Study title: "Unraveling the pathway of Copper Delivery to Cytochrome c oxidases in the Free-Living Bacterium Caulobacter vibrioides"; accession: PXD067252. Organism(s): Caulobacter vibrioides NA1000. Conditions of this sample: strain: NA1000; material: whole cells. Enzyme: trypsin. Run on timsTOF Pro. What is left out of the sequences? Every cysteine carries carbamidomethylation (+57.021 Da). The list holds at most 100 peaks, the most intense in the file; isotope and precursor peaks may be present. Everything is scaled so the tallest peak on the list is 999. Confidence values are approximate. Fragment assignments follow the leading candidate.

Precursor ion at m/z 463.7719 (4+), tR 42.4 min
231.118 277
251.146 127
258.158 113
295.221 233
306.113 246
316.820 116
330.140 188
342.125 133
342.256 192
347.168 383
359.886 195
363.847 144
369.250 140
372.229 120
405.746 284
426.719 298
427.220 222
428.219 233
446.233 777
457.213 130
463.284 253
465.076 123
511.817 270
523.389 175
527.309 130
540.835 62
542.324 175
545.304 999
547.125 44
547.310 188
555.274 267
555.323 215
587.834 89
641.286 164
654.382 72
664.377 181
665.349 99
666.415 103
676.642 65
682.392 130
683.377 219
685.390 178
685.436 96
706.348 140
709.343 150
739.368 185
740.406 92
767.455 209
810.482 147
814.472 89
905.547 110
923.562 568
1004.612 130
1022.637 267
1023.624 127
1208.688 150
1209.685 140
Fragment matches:
ion	m/z
y3 +GDR	347.168
y4 +V	446.233
y5 +V	545.304
b7	810.482
b7 2+	405.746
b8 +L	923.562
b9 +V	1022.637
b9 2+	511.817
b10 +W	1208.688
b11 2+ +V	654.382
y3-NH3	330.140
y4-H2O	428.219
b8-H2O	905.547
b9-H2O	1004.612
b10 isotope	1209.685
Suggested sequence: KVIKPDELVWVVVGDR, probability 90%
Formula: C86H142N22O23
Intensity explained: 42%
Protein match: M16 family peptidase (CCNA_02661, A0A0H3CB39)
Residues: 895-910
Species: Caulobacter vibrioides
Measured neutral mass: 1851.058 Da
Order not shown by the fragments: K1-E7, G14-R16